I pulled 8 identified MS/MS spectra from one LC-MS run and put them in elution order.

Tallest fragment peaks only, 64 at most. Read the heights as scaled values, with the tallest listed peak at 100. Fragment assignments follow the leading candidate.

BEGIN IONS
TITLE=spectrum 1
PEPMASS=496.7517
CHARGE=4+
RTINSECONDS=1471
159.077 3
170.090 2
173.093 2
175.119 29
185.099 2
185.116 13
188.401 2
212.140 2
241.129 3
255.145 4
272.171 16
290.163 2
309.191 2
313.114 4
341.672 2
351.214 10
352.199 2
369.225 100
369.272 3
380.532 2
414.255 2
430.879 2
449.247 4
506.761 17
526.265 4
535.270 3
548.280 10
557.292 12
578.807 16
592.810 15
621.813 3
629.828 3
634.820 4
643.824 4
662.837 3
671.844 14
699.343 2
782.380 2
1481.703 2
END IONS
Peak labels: y1 +R 175.119, y2 +P 272.171, y3 +P 369.225, y3(2+) 185.116, y7 699.343, b3 +TRR 414.255, b7(2+) 449.247, b8(2+) +D 506.761, b9(2+) +T 557.292, b10(2+) +A 592.810, b12(2+) +TG 671.844, y2-17 255.145, y3-18 351.214, y3-17 352.199, y8-18 782.380, b2-17 241.129, b9-18(2+) 548.280, b11-17(2+) 634.820, b12-18(2+) 662.837, int. TG 159.077, int. TA 173.093
Best candidate: TRRPKEEDTATGTGDPPR - 99%
Mods: none
Chemical formula: C80H134N28O31
Mass error: +0.4 ppm
Protein's organism: Equus caballus

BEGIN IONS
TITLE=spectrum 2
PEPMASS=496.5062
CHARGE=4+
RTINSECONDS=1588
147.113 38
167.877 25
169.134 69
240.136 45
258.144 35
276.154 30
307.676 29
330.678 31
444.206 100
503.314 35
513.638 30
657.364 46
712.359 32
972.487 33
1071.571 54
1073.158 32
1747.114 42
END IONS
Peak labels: y1 +K 147.113, y2 +E 276.154, y4 +VK 503.314, y9 1071.571, y12(2+) +GGK 657.364, b2 +KE 258.144, b4 +AD 444.206, y5-17(2+) 307.676, b2-18 240.136
Best candidate: KEADPEGGKPVEDQVKEK - 90%
Mods: none
Chemical formula: C84H139N23O32
Mass error: +0.0 ppm
Protein's organism: Equus caballus

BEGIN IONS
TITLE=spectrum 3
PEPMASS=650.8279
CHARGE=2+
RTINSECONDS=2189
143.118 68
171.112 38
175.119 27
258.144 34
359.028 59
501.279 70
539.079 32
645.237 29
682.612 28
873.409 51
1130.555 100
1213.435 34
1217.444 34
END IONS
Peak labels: y1 +R 175.119, y4 +QPT 501.279, y7 +EQD 873.409, y10 +SGL 1130.555, b2 +AV 171.112, b3 +S 258.144, a2 143.118
Best candidate: AVSGLEQDQPTR - 90%
Mods: none
Chemical formula: C53H89N17O21
Mass error: -0.5 ppm
Protein's organism: Equus caballus

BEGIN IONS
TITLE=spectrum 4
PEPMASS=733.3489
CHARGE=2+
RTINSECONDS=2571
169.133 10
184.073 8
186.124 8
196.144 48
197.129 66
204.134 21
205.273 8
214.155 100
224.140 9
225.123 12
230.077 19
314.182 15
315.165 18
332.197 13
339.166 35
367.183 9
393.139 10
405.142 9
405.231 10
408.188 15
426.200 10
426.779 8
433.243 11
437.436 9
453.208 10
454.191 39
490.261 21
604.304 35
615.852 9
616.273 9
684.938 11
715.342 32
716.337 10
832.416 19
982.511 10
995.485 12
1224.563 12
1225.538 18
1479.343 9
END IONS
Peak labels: y2 +GK 204.134, y3 +Q 332.197, y4 +T 433.243, y5 +G 490.261, y6 +N 604.304, y7(2+) +E 367.183, y8 +V 832.416, y9 +Y 995.485, y11 +ND 1224.563, y2-18 186.124, y3-18 314.182, y3-17 315.165, b2-18 224.140, b2-17 225.123, b3-17 339.166, b4-18 453.208, b4-17 454.191, b5-18 616.273, b6-18 715.342, b6-17 716.337, a2 214.155, int. ND 230.077, int. NDY 393.139
Best candidate: QINDYVENGTQGK - 99%
Mods: none
Chemical formula: C61H96N18O24
Mass error: -0.8 ppm

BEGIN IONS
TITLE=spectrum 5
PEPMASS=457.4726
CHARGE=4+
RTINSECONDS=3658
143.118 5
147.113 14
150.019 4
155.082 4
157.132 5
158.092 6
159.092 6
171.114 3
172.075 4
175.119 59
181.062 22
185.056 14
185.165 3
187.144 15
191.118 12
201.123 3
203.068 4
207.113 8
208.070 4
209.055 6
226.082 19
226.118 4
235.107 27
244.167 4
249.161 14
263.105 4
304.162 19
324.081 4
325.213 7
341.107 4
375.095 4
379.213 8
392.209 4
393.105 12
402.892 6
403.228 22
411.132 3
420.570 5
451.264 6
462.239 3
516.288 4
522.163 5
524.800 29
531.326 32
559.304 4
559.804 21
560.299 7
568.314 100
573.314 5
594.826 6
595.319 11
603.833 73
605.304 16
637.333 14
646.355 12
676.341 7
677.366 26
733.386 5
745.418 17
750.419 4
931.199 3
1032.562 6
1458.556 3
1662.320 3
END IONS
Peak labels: y1 +R 175.119, y2 +E 304.162, y3 +V 403.228, y4 +K 531.326, y5 +D 646.355, y6 +V 745.418, y7(2+) +R 451.264, y8(2+) +F 524.800, y9(2+) +S 568.314, y9(3+) 379.213, y10(2+) +A 603.833, y10(3+) 402.892, y11(2+) +F 677.366, y1-17 158.092, y8-17(2+) 516.288, y9-18(2+) 559.304, y9-17(2+) 559.804, y10-18(2+) 594.826, y10-17(2+) 595.319, b2-18 226.082, b3-18 341.107, int. SF-28 207.113, int. SF 235.107, int. DF 263.105
Best candidate: ENDDFASFRVDKVER - 99%
Mods: none
Chemical formula: C78H119N23O28
Mass error: +1.0 ppm
Protein's organism: Equus caballus

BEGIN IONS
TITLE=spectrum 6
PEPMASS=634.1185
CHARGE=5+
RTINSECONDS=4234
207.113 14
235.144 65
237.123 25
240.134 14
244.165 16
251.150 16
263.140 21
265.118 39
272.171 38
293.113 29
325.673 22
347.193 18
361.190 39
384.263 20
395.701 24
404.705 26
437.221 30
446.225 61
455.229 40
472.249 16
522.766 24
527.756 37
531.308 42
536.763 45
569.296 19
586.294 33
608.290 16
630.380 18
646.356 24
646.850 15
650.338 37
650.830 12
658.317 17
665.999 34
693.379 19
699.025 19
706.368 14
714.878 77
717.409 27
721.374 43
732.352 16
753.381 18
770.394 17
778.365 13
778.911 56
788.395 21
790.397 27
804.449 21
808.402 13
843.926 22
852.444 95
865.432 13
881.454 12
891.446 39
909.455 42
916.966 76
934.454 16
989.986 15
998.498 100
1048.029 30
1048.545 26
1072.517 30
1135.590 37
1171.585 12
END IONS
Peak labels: y2 +PK 244.165, y4 +MR 531.308, y5 +V 630.380, y6 +S 717.409, y7 +S 804.449, y10 +PSF 1135.590, y11(2+) +R 646.356, y12(2+) +H 714.878, y13(2+) +Q 778.911, y14(2+) +F 852.444, y15(2+) +E 916.966, y16(2+) +Y 998.498, y16(3+) 665.999, y17(2+) +V 1048.029, y17(3+) 699.025, y18(3+) +Y 753.381, b2 +LH 251.150, b6 650.338, b6(2+) 325.673, b7 +A 721.374, b7(2+) 361.190, b8 +S 808.402, b8(2+) 404.705, b9 +T 909.455, b9(2+) 455.229, b10 +Y 1072.517, b10(2+) 536.763, b11 +V 1171.585, b11(2+) 586.294, b13(2+) +YE 732.352, b20(3+) 788.395, y12-17(2+) 706.368, y13-17(2+) 770.394, y14-17(2+) 843.926, y16-17(2+) 989.986, b8-18 790.397, b8-18(2+) 395.701, b9-18 891.446, b9-18(2+) 446.225, b10-18(2+) 527.756, a7 693.379, a9 881.454, int. YV-28 235.144, int. TY-28 237.123, int. YV 263.140, int. TY 265.118, int. YE 293.113, int. FQHR 569.296
Best candidate: LHRDAGASTYVYEFQHRPSFSSVMRPK - 99%
Mods: none
Chemical formula: C141H212N42O40S
Mass error: -0.2 ppm
Protein's organism: Equus caballus

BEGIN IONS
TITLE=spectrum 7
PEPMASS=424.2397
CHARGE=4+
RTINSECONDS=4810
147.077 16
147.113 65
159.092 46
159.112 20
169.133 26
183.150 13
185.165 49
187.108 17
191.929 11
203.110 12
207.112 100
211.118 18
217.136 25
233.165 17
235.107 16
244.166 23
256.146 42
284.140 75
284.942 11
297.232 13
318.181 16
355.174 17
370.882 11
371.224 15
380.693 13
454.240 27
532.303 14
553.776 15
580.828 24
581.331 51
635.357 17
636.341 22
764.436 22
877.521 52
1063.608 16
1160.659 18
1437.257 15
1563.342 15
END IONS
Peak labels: y1 +K 147.113, y5 636.341, y6 +K 764.436, y7 +I 877.521, y8 +W 1063.608, y8(2+) 532.303, y9 +P 1160.659, y9(2+) 580.828, b2 +VS 187.108, a2 159.112, imm. W 159.092
Best candidate: VSSFLPWIKETMKK - 99%
Mods: none
Chemical formula: C80H128N18O20S
Mass error: +1.4 ppm

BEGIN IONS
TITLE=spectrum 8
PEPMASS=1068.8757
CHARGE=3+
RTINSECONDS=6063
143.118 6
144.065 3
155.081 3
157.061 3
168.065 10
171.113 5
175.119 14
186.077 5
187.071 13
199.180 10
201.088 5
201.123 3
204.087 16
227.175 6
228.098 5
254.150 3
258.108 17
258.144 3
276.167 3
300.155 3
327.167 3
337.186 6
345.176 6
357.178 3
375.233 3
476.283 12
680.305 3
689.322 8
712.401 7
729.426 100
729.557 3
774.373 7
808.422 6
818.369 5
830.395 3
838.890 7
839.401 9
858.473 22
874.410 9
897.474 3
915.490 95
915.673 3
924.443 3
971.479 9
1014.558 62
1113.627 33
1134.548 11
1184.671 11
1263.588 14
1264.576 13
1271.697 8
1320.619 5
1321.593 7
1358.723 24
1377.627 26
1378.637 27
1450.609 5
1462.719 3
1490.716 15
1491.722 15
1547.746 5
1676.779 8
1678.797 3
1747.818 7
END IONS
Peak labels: y1 +R 175.119, y2 +T 276.167, y3 +V 375.233, y4 +T 476.283, y7 +PGV 729.426, y8 +E 858.473, y9 +G 915.490, y10 +V 1014.558, y11 +V 1113.627, y12 +A 1184.671, y13 +S 1271.697, y14 +S 1358.723, b2 +IL 227.175, b7 808.422, b8 +Y 971.479, b9 +Y 1134.548, b10 +E 1263.588, b11 +G 1320.619, b12 +G 1377.627, b12(2+) 689.322, b13 +I 1490.716, b14 +G 1547.746, b14(2+) 774.373, b15 +E 1676.779, b15(2+) 838.890, b16 +A 1747.818, b16(2+) 874.410, y7-17 712.401, y9-18 897.474, a2 199.180, a13 1462.719, int. GI-28 143.118, int. PG 155.081, int. GI 171.113, int. EG 187.071, int. EA 201.088, int. TV 201.123, int. PGV 254.150, int. GEA 258.108, int. AVS 258.144, int. IGE 300.155, int. AVSS 345.176, int. EGGI 357.178, b12 M+1 1378.637, b13 M+1 1491.722
Best candidate: ILTVEDHYYEGGIGEAVSSAVVGEPGVTVTR - 99%
Mods: none
Chemical formula: C141H222N36O49
Mass error: +2.1 ppm

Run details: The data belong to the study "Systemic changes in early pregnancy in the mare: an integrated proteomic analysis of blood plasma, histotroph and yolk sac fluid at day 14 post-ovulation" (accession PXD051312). Sample organism: Equus caballus. Digested with trypsin. Fragmented by HCD.